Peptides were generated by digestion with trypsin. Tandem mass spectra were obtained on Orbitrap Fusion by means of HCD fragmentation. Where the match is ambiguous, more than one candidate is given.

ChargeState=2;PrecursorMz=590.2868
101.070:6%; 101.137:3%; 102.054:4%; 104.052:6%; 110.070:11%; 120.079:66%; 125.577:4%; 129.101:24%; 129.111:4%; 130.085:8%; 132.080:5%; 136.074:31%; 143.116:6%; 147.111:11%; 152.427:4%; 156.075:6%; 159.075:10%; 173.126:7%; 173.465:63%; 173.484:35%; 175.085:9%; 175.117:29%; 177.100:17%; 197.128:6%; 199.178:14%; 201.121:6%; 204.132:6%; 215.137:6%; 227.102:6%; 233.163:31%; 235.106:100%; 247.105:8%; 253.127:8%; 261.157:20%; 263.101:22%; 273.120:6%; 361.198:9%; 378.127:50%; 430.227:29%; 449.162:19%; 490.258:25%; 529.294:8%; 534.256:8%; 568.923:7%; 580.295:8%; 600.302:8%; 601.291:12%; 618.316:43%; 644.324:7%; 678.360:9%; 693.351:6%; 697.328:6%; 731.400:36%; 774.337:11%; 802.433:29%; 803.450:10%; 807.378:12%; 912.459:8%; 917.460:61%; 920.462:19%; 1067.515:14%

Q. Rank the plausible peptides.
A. DFDALQSIDR
Conf.: 99%
Close rivals: -

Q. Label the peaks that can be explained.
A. 175.117 y1; 490.258 y4; 618.316 y5; 731.400 y6; 802.433 y7; 917.460 y8; 263.101 b2; 378.127 b3; 449.162 b4; 273.120 y2-NH3; 600.302 y5-H2O; 601.291 y5-NH3; 235.106 a2; 173.126 internal-SI-CO; 201.121 internal-SI; 101.070 Imm-Q; 120.079 Imm-F; 129.111 Imm-R
Probably co-isolated: LFLYDVPEGK/2 at m/z 590.82, with 147.111 y1; 204.132 y2; 261.157 b2; 430.227 y4; 529.294 y5; 644.324 y6; 807.378 y7; 920.462 y8